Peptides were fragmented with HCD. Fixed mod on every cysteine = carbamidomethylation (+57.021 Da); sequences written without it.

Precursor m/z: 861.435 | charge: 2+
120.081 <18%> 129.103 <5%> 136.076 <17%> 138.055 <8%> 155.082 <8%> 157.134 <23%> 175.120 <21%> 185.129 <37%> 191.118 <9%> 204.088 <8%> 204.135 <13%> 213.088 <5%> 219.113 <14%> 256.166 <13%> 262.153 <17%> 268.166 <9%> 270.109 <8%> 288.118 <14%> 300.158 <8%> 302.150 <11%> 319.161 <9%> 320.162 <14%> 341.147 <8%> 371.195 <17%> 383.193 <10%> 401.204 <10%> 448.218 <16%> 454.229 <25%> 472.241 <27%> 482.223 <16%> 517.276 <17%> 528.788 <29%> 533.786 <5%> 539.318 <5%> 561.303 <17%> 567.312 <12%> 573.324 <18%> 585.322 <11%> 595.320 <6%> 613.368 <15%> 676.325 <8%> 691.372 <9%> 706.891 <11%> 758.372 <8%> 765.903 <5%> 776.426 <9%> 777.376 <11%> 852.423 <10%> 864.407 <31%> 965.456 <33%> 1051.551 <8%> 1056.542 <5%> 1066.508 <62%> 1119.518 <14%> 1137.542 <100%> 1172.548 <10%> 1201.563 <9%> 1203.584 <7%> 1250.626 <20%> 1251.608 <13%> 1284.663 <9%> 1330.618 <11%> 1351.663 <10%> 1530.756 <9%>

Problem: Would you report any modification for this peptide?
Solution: Nope.

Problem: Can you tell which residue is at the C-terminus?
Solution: That is arginine (R).

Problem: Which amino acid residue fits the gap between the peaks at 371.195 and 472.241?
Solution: The peaks are 101.046 apart, matching threonine (T) with residue mass 101.048.

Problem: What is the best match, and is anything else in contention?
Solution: ALADTIATTSTDIGESR (99%)

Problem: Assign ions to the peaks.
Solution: a(2) (157.134) | y(1) (175.120) | b(2) (185.129) | b(3) (256.166) | y(2) (262.153) | int ADT-H2O (270.109) | int ADT (288.118) | int LAD (300.158) | b(4) (371.195) | int LADT (401.204) | y(4) (448.218) | b(5)-H2O (454.229) | b(5) (472.241) | y(5) (561.303) | b(6)-H2O (567.312) | b(6) (585.322) | y(6) (676.325) | y(7) (777.376) | precursor-H2O^2 (852.423) | y(8) (864.407) | y(9) (965.456) | y(10) (1066.508) | y(11)-H2O (1119.518) | y(11) (1137.542) | y(12) (1250.626) | y(13) (1351.663)

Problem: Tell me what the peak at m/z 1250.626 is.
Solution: The signal at m/z 1250.626 is annotated y(12): the last 12 residues (IATTSTDIGESR), charge 1+.

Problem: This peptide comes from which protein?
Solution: DmX-like protein 1 (DMXL1, Q9Y485), residues 1511 to 1527.

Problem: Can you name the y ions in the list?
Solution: y1, y2, y4, y5, y6, y7, y8, y9, y10, y11, y12 and y13.